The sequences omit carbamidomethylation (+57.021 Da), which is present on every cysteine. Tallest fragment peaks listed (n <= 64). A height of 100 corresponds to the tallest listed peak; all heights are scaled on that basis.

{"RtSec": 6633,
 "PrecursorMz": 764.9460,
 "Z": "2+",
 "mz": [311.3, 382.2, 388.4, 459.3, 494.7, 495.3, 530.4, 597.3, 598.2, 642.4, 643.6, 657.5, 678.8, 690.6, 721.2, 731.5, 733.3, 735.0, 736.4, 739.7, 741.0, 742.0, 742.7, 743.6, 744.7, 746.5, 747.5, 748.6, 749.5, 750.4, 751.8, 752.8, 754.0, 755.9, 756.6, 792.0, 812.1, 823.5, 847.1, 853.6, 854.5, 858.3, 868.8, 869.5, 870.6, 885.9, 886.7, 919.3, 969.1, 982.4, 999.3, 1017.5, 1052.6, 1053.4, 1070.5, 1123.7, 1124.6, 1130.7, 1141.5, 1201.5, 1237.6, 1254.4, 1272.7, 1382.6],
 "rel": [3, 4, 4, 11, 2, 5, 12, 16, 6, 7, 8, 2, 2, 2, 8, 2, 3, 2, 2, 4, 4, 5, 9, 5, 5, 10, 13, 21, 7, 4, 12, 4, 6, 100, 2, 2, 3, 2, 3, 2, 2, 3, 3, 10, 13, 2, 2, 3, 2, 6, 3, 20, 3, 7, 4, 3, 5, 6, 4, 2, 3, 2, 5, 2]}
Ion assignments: y_3 388.4, y_4 459.3, y_5 530.4, y_6 643.6, y_7 742.7, y_8 870.6, y_9 1017.5, y_10 1130.7, y_8-NH3 853.6, b_3-NH3 311.3, b_4-NH3 382.2, b_5-NH3 495.3, b_6-NH3 642.4, b_8-NH3 869.5, b_10-H2O 1052.6, b_11-H2O 1123.7, precursor-H2O(2+) 755.9, y_7 M+1 743.6
Sequence: QQAALFQVIAALQK
ID confidence: near certain, 99%
Modified residues: none | Precursor mass error: +0.1 ppm | Explained intensity: 51% | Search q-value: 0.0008 | From protein: Protein NRD1 (NRD1, P53617) | Residues: 205-218 | Taxon: Saccharomyces cerevisiae | Neutral mass: 1527.877 Da | Residues the ladder does not order: Q1-A4, L12-K14

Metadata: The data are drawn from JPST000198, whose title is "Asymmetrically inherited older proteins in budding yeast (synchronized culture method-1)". This sample is of Saccharomyces cerevisiae origin. The sample: material: mother cells; treatment: alpha-factor synchronization; time: one cell cycle after G1 release; fraction: fraction 22. The digestion used trypsin. The experiment used LTQ Orbitrap as its mass spectrometer. Fragments were measured at unit resolution, so match them within 0.5 m/z.